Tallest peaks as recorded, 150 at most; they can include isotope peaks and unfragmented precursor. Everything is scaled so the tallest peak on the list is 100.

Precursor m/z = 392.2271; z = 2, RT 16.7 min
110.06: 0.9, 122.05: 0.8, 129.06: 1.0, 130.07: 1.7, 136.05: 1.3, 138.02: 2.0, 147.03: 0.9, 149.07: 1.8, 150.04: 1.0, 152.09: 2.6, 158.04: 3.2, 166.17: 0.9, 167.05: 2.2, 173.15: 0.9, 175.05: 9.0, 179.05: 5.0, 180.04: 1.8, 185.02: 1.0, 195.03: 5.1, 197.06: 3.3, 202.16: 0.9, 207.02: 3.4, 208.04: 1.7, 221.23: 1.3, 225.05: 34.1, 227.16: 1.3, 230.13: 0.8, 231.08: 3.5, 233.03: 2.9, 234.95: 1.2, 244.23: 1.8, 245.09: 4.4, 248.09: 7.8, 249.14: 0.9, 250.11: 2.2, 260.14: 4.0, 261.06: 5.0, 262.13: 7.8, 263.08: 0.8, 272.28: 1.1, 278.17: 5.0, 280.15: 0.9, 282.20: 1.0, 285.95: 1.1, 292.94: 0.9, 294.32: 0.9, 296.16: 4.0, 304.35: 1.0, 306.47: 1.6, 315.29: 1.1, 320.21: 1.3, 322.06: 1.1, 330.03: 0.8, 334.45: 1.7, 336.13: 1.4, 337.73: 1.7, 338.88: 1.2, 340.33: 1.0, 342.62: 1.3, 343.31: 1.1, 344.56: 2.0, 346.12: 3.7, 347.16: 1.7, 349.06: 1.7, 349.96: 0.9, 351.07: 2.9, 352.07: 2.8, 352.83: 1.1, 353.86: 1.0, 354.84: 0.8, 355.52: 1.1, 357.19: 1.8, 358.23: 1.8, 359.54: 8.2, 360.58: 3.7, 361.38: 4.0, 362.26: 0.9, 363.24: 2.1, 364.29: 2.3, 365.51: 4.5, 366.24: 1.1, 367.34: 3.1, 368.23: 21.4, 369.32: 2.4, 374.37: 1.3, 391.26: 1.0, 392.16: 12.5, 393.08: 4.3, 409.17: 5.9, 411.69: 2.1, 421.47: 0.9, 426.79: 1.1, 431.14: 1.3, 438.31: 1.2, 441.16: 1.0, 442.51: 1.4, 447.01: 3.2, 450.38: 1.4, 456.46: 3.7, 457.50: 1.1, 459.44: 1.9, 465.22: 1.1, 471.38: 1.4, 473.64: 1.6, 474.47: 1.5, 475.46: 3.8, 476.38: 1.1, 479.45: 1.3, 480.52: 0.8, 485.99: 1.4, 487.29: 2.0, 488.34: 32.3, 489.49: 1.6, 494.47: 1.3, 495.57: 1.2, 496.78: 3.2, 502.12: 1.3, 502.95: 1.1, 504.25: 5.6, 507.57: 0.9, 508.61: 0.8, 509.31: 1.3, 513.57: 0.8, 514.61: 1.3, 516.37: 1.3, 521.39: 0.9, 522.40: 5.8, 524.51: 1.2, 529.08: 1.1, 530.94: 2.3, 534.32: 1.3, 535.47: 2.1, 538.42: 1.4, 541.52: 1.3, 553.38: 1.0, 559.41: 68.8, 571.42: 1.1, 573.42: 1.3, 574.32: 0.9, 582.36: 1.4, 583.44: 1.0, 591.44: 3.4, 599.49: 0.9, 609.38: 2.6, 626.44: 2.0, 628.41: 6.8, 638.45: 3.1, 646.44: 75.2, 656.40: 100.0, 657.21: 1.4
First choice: HSALISR (almost certain)
Molecular formula: C33H58N12O10 | Monoisotopic mass: 782.4399 Da | Precursor mass error: -0.3 ppm | Measured neutral mass: 782.440 Da | Termini: one end was not made by the enzyme
Peak annotations: y1+ (175.05) | y2+ (262.13) | y4+ (488.34) | y5+ (559.41) | y6+ (646.44) | b2+ (225.05) | b3+ (296.16) | b4+ (409.17) | b5+ (522.40) | b6+ (609.38) | y6-H2O+ (628.41) | b2-H2O+ (207.02) | b3-H2O+ (278.17) | b5-H2O+ (504.25) | a2+ (197.06) | y4+ isotope (489.49)

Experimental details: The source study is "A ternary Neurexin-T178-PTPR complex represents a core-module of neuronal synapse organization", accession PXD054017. The study covers Mus musculus and Rattus norvegicus. Multi-epitope affinity purifications with many antibodies against synaptic proteins, using solubilized mouse brain membranes, were analysed by label-free MS to map trans-synaptic protein networks; IgG and target-knockout APs serve as negative controls. Knockdown of the tetraspanin T178B in cultured neurons tested its role in the Neurexin-T178-PTPR core module. Sample details: material: brain membrane fraction; genotype: HA-CBLN1 knock-in; treatment: affinity purification with anti-HA-CBLN1; method: Orbitrap Elite, CID top10. Proteins were digested with trypsin. Low-resolution MS/MS; allow 0.5 m/z on fragment masses.